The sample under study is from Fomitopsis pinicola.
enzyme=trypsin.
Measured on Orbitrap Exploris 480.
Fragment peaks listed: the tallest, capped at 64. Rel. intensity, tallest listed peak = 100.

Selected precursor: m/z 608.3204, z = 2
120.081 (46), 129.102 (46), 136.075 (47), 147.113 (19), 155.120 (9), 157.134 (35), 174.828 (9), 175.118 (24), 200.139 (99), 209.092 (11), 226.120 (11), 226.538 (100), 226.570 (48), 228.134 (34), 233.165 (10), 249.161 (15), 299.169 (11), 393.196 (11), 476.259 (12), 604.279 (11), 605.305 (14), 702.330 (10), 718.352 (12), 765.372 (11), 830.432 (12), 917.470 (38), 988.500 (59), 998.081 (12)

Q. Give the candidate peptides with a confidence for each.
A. {"NIASLIDEANR": 0.99}

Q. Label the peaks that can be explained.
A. y1 at 175.118, a2 at 200.139, b2 at 228.134, b3 at 299.169, y5 at 604.279, y7 at 830.432, y8 at 917.470, y9 at 988.500